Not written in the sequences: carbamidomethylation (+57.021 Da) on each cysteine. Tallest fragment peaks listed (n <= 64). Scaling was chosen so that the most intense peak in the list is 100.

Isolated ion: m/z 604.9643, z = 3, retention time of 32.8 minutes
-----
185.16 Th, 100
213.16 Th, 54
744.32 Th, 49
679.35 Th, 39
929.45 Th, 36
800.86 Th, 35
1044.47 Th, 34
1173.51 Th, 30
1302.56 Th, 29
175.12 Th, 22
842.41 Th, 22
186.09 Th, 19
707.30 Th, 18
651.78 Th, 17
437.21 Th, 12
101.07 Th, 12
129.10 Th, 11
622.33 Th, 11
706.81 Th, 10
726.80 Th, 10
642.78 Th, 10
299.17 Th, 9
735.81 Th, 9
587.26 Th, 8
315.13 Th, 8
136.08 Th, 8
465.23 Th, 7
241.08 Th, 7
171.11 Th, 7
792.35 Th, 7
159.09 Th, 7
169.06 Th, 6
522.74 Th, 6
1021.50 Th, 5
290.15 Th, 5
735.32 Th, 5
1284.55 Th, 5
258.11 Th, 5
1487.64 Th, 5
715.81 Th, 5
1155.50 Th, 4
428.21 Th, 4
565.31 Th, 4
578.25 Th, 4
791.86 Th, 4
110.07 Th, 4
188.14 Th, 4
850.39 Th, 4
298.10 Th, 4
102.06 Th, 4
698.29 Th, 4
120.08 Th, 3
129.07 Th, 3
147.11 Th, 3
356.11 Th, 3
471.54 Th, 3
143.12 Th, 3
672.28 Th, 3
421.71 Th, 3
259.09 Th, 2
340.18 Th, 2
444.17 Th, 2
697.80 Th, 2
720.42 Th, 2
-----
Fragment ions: [(101.07, "Imm-Q"), (102.06, "Imm-E"), (120.08, "Imm-F"), (136.08, "Imm-Y"), (143.12, "int(LG-CO)"), (171.11, "int(LG)"), (175.12, "y1"), (185.16, "a2"), (186.09, "int(GQ)"), (213.16, "b2"), (241.08, "int(EQ[Deamidated]-H2O)"), (258.11, "int(QE)"), (259.09, "int(EQ[Deamidated])"), (290.15, "y2"), (299.17, "int(LGQ)"), (315.13, "int(GQE)"), (340.18, "y6^2"), (421.71, "y7^2"), (428.21, "int(LGQE)"), (437.21, "y3"), (444.17, "int(GQEQ[Deamidated])"), (465.23, "y8^2"), (522.74, "y9^2"), (565.31, "y4"), (578.25, "y10-H2O^2"), (587.26, "y10^2"), (622.33, "y5"), (642.78, "y11-H2O^2"), (651.78, "y11^2"), (679.35, "y6"), (706.81, "y12-H2O^2"), (707.30, "y12-NH3^2"), (715.81, "y12^2"), (735.32, "y13-H2O^2"), (735.81, "y13-NH3^2"), (744.32, "y13^2"), (791.86, "y14-H2O^2"), (792.35, "y14-NH3^2"), (800.86, "y14^2"), (842.41, "y7"), (850.39, "y15^2"), (929.45, "y8"), (1044.47, "y9"), (1155.50, "y10-H2O"), (1173.51, "y10"), (1284.55, "y11-H2O"), (1302.56, "y11"), (1487.64, "y13")]
ID: IVLGQEQ[Deamidated]DSYGGKFDR
Estimated confidence: 99%
Could also be: none
Elemental formula: C79H121N21O28
Calculated mass: 1811.8690 Da
Error: +1.1 ppm
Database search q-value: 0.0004
From protein: Serum amyloid P-component (APCS, P02743)
Organism: Homo sapiens
Observed mass: 1811.871 Da
Residues whose order the peaks leave open: none

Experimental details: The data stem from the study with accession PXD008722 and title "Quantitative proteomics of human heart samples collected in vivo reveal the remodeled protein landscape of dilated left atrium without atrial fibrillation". Organism: Homo sapiens. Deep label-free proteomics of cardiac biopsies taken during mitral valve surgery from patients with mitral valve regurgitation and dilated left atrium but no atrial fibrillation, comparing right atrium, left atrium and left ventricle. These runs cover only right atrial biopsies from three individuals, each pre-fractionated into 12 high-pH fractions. Conditions of this sample: material: right atrium biopsy; clinical group: mitral valve regurgitation; fraction: 2. Digestion: trypsin. Tandem mass spectra were obtained on Q Exactive by means of HCD fragmentation.